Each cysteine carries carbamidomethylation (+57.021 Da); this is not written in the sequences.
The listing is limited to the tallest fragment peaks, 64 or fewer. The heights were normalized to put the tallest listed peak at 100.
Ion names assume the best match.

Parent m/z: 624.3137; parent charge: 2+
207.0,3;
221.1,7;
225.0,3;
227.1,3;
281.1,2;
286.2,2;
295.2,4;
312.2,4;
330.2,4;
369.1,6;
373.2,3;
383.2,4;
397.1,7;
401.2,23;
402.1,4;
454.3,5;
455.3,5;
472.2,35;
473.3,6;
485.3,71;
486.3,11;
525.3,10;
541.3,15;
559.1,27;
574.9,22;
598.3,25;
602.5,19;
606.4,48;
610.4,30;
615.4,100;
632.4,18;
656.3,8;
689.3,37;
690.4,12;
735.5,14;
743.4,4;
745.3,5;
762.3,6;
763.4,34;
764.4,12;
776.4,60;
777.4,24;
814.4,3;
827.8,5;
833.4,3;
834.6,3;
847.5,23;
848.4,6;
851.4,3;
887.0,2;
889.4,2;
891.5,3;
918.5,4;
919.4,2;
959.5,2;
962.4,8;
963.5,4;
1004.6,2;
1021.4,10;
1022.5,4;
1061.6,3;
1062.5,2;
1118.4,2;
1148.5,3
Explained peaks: precursor-H2O++ = 615.4 | y(4)-H2O = 485.3 | y(6) = 776.4 | y(5) = 689.3 | b(4) = 472.2 | b(5) = 559.1 | y(6) 13C = 777.4 | b(5)-H2O = 541.3 | y(5) 13C = 690.4 | b(4) 13C = 473.3 | b(6) = 745.3 | b(4)-H2O = 454.3 | b(8) = 959.5
Putative peptide: [Delta:H(2)C(2)]-M[Oxidation]VAQSWTLNR
Conf.: weak
Other possibilities: [Delta:H(2)C(2)]-M[Oxidation]VQASWTLNR (very weak)
The order of two neighbouring residues is in doubt.
Measured neutral mass: 1246.613 Da

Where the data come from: The sample material stems from Arabidopsis thaliana. The sample was digested using trypsin. The experiment used LTQ Orbitrap Velos as its mass spectrometer. Low-resolution MS/MS; allow 0.5 m/z on fragment masses.